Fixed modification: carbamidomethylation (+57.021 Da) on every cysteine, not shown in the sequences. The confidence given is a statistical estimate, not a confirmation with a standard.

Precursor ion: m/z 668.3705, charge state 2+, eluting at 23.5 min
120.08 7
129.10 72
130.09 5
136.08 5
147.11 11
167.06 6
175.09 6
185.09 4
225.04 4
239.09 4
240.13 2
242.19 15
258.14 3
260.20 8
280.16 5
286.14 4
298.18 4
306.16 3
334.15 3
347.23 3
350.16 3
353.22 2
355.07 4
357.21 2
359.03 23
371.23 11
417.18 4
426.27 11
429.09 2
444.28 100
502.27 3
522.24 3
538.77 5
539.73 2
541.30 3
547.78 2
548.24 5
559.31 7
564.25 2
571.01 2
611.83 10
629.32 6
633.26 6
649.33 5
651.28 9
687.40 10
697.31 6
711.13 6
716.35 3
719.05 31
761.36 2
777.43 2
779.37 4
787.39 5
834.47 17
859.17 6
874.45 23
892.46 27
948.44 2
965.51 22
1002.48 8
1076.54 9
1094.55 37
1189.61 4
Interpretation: LKEMFKDPSLK
Estimated confidence: almost certain
Formula: C61H102N14O17S
Calculated monoisotopic mass: 1334.7268 Da
Precursor error: -0.3 ppm
Matched intensity: 72%
Cleavages seen: 10 of 10
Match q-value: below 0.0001
Marked peaks:
- 444.28: y4+
- 129.10: y1-H2O+
- 1094.55: y9+
- 892.46: b7+
- 874.45: b7-H2O+
- 965.51: y8+
- 834.47: y7+
- 242.19: b2+
- 371.23: b3+
- 147.11: y1+
- 426.27: y4-H2O+
- 687.40: y6+
- 611.83: y10++
- 1076.54: b9+
- 260.20: y2+
- 559.31: y5+
- 120.08: Imm-F
- 649.33: b5+
- 280.16: int(PSL-H2O)
- 538.77: b9++
- 130.09: y1-NH3+
- 1189.61: b10+
- 298.18: int(PSL)
- 185.09: int(PS)
- 347.23: y3+
- 541.30: y5-H2O+
- 258.14: int(KE)
- 522.24: int(MFKD)
- 502.27: b4+
- 240.13: int(KE-H2O)
- 547.78: y9++
- 777.43: b6+
- 353.22: b3-H2O+

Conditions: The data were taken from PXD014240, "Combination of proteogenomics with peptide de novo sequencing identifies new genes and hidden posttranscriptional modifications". Derived from Sordaria macrospora. Conditions of this sample: strain: R19027 (wild type); genotype: wild type; genome: PRJNA391581; material: mycelium; time: 7 days; medium: BMM liquid medium; method: trypsin digestion, pH 8. The protease used was trypsin.